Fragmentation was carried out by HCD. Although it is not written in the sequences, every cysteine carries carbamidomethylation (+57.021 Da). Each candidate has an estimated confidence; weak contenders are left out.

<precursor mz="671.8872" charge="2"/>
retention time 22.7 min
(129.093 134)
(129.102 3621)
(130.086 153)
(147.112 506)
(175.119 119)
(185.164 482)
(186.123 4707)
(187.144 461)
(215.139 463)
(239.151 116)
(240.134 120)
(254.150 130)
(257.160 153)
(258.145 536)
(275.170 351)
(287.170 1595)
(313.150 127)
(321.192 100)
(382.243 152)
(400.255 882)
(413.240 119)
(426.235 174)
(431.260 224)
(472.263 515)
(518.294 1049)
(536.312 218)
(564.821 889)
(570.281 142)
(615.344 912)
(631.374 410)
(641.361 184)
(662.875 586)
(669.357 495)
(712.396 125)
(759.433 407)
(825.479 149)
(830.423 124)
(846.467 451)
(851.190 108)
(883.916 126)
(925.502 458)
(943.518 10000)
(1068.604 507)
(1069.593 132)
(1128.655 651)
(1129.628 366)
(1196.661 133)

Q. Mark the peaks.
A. y1+ 147.112; y2+ 275.170; y4+ 431.260; y5+ 518.294; y6+ 631.374; y8+ 759.433; y9+ 846.467; y10+ 943.518; y10++ 472.263; y11++ 536.312; y12++ 564.821; y13++ 615.344; b2+ 215.139; b4+ 400.255; b7+ 641.361; b8+ 712.396; b9+ 825.479; b9++ 413.240; b12+ 1068.604; b13+ 1196.661; y1-H2O+ 129.102; y1-NH3+ 130.086; y2-H2O+ 257.160; y2-NH3+ 258.145; y10-H2O+ 925.502; b3-H2O+ 254.150; b4-H2O+ 382.243; a2+ 187.144; p-H2O++ 662.875; int(GK) 186.123; int(TGK) 287.170; int(PSGA) 313.150; int(PSGAI) 426.235

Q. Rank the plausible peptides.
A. ITGKPSGAISGVQK (0.99)

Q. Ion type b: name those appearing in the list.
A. b2, b4, b7, b8, b9, b12 and b13.

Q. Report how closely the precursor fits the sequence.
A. Compared with the calculated m/z (671.8881), the error amounts to -1.3 ppm.

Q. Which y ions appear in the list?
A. y1, y2, y4, y5, y6, y8, y9, y10, y11, y12 and y13.